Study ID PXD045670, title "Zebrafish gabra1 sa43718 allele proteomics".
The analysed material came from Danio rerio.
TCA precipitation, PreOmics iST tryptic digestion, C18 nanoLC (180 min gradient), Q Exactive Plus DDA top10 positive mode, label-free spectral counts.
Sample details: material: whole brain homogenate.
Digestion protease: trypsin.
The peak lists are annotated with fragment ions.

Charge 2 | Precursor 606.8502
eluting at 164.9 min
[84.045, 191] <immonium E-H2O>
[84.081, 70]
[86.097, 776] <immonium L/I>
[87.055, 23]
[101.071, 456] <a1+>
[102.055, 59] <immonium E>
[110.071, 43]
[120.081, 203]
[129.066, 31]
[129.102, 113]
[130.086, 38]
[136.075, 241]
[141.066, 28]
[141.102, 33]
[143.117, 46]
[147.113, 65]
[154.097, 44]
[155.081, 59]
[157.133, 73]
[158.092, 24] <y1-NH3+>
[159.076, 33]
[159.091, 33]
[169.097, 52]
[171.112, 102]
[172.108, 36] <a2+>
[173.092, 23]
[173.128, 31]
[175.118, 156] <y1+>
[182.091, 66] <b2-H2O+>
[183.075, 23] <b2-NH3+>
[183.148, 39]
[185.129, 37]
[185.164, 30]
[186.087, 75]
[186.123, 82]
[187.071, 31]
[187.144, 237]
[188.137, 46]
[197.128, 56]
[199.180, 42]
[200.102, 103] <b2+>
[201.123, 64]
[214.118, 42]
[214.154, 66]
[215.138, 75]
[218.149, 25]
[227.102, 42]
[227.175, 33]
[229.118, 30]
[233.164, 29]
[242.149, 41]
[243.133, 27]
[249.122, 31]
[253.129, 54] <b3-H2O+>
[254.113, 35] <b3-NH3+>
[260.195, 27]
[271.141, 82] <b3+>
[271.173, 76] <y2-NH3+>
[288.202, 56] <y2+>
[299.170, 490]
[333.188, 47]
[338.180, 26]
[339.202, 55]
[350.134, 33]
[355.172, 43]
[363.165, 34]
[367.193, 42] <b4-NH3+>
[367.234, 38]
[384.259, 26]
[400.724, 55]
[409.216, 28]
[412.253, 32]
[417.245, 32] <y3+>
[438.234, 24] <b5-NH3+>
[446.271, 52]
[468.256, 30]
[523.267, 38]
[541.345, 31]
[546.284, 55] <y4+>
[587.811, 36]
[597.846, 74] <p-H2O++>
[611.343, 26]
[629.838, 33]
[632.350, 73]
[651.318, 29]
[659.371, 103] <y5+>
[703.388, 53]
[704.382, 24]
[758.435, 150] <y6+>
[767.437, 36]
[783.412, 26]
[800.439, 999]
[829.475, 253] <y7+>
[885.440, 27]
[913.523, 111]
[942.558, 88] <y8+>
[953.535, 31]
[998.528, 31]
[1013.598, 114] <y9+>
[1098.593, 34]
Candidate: QAAIAVLEELR
ID confidence: 99%
Monoisotopic mass: 1211.6874 Da | Error: -1.3 ppm | Share of listed intensity explained: 37% | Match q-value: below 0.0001 | Protein's organism: Danio rerio | Neutral mass: 1211.686 Da | Residues the ladder does not order: Q1-A2
Apparently also in the isolation window: LGQLPAWLGTR (2+), giving 171.112 is b2+; 299.170 is b3+; 333.188 is y3+; 412.253 is b4+; 446.271 is y4+; 632.350 is y5+; 703.388 is y6+; 800.439 is y7+; 913.523 is y8+